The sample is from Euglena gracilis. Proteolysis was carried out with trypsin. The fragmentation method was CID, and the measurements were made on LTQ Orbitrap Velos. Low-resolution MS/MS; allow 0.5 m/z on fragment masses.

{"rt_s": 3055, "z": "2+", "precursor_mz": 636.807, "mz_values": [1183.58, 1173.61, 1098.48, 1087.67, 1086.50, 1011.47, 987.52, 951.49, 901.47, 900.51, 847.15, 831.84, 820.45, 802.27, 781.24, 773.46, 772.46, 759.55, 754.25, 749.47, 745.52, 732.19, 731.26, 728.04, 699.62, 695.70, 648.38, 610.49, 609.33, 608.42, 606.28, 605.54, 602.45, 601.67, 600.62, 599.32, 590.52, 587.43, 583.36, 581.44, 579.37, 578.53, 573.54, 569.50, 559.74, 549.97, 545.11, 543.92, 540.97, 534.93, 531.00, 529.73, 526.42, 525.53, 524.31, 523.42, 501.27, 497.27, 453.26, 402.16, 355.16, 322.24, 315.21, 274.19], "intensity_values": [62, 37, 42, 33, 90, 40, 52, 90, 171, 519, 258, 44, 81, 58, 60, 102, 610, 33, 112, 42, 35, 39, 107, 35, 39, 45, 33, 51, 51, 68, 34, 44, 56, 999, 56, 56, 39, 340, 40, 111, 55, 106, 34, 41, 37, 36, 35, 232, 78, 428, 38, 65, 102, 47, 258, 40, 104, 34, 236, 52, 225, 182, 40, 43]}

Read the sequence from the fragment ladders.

In neutral form, the 2+ precursor at m/z 636.807 has a mass of 1271.599 Da.

y-ion ladder, read starting at the C-terminus, from H2O plus a proton (19.018):
y2 322.24: +303.22 = perhaps F + R, or M(+15.99) + R (order unknown)
y3 453.26: +131.02 = M
y4 524.31: +71.05 = A
y6 772.46: +248.15 = perhaps F + T, or M(+15.99) + T (order unknown)
y7 900.51: +128.05 = K/Q
y8 1086.50: +185.99 = E(+57.02)
y9 1173.61: +87.11 = S
From the final y ion to the whole peptide (MH+): 99.00 = V

b series, N-terminal end first, starting from the mass of a proton (1.007):
b? 501.27: +500.26 = a stretch that the mass alone does not identify
b? 648.38: +147.11 = F
b? 749.47: +101.09 = T
b? 820.45: +70.98 = A
b? 951.49: +131.04 = M
b? 1098.48: +146.99 = F
Spacing between the final b ion and MH+ minus water: 156.12 = R

For the matched peptide, VSE(+57.02)QFTAMFR, the calculated mass is 1271.597 Da. The mass differences alone cannot distinguish K from Q.

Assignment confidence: 90%
Fragment assignments: 322.24 = y2, 453.26 = y3, 524.31 = y4, 772.46 = y6, 900.51 = y7, 1086.50 = y8, 543.92 = y8(2+), 1173.61 = y9, 587.43 = y9(2+), 501.27 = b4, 648.38 = b5, 749.47 = b6, 820.45 = b7, 951.49 = b8, 1098.48 = b9, 608.42 = y5-NH3, 534.93 = y8-H2O(2+), 578.53 = y9-H2O(2+), 355.16 = b3-H2O, 773.46 = y6 M+1, 901.47 = y7 M+1, 1087.67 = y8 M+1